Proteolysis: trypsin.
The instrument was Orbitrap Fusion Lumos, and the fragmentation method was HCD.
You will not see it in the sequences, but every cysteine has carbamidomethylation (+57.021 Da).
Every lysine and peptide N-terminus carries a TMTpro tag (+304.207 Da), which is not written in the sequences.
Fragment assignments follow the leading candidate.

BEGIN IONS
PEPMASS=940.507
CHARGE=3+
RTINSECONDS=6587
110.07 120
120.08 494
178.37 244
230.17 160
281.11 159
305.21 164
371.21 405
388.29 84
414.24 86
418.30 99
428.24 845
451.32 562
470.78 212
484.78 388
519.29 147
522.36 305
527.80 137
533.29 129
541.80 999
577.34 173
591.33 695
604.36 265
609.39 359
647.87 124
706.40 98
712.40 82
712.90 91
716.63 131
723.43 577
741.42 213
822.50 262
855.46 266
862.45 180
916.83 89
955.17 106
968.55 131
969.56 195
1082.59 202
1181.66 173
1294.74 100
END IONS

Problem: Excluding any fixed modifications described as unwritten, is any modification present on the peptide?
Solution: The answer is no.

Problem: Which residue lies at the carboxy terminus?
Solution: Lysine (K).

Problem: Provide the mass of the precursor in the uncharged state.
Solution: 2818.499 Da, from (m/z − 1.00728) × 3.

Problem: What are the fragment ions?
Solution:
y1 +K 451.32
y2 +A 522.36
b1 +L 418.30
b3 +GE 604.36
b4 +H 741.42
b4^2 371.21
b5 +N 855.46
b5^2 428.24
b6 +I 968.55
b6^2 484.78
b7 +N 1082.59
b7^2 541.80
b8 +V 1181.66
b8^2 591.33
b9 +L 1294.74
b9^2 647.87
b10^2 +E 712.40
b13^2 +GNE 862.45
b7-NH3^2 533.29
immonium H 110.07
immonium F 120.08
cleaved tag 305.21
b10^2 M+1 712.90

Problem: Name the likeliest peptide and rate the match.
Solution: LGEHNINVLEGNEQFIDAAK
Conf.: 0.99
Other possibilities: n/a

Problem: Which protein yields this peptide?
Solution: trypsin (Prss1, Q9Z1R9), residues 73 to 92.

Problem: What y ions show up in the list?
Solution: y1 and y2.

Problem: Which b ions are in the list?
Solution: b1, b3, b4, b5, b6, b7, b8, b9, b10 and b13.